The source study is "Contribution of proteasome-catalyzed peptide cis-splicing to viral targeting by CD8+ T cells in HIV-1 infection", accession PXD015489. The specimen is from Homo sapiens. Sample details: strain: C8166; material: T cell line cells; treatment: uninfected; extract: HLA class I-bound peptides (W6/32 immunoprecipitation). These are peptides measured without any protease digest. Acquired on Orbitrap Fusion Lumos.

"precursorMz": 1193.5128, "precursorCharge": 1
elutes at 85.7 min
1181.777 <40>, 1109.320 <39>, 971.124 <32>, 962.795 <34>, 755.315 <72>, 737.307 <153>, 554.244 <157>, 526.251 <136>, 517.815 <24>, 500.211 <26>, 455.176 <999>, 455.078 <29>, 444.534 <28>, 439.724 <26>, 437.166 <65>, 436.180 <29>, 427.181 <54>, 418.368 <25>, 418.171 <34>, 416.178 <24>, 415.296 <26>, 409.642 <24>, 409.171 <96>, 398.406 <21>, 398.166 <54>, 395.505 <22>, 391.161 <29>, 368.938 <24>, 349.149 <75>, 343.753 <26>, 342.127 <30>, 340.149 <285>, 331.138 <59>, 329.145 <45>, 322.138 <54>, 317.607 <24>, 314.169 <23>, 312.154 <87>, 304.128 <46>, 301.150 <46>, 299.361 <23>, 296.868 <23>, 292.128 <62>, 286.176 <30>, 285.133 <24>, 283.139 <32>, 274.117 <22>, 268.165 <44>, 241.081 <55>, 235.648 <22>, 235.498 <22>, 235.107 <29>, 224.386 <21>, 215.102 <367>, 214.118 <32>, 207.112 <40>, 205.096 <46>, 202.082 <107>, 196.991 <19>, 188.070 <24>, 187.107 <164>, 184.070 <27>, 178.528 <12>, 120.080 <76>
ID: [-17.0265]-QEVDVNSFSW
Estimated confidence: 99%
Alternatives: none close
Mods: cyclisation to pyroglutamate on the N-terminus
Theoretical neutral mass: 1192.5037 Da
Precursor error: +1.6 ppm
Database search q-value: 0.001
Organism: Homo sapiens
Residues whose order the peaks leave open: Q1-E2, N6-S7
Peak identities:
1181.777 <40> [?], 1109.320 <39> [?], 971.124 <32> [?], 962.795 <34> [?], 755.315 <72> [b7], 737.307 <153> [b7-H2O], 554.244 <157> [b5], 526.251 <136> [a5], 517.815 <24> [?], 500.211 <26> [?], 455.176 <999> [b4], 455.078 <29> [?], 444.534 <28> [?], 439.724 <26> [?], 437.166 <65> [?], 436.180 <29> [NSFS internal], 427.181 <54> [a4], 418.368 <25> [?], 418.171 <34> [?], 416.178 <24> [DVNS internal], 415.296 <26> [?], 409.642 <24> [?], 409.171 <96> [?], 398.406 <21> [?], 398.166 <54> [?], 395.505 <22> [?], 391.161 <29> [?], 368.938 <24> [?], 349.149 <75> [NSF internal], 343.753 <26> [?], 342.127 <30> [?], 340.149 <285> [b3], 331.138 <59> [NSF-H2O internal], 329.145 <45> [DVN internal], 322.138 <54> [SFS internal], 317.607 <24> [?], 314.169 <23> [VDV internal], 312.154 <87> [a3], 304.128 <46> [SFS-H2O internal], 301.150 <46> [VNS internal], 299.361 <23> [?], 296.868 <23> [?], 292.128 <62> [y2], 286.176 <30> [?], 285.133 <24> [?], 283.139 <32> [VNS-H2O internal], 274.117 <22> [y2-H2O], 268.165 <44> [?], 241.081 <55> [b2], 235.648 <22> [?], 235.498 <22> [?], 235.107 <29> [SF internal], 224.386 <21> [?], 215.102 <367> [VD internal], 214.118 <32> [VN internal], 207.112 <40> [SF-CO internal], 205.096 <46> [y1], 202.082 <107> [NS internal], 196.991 <19> [?], 188.070 <24> [?], 187.107 <164> [VD-CO internal], 184.070 <27> [NS-H2O internal], 178.528 <12> [?], 120.080 <76> [imm. F]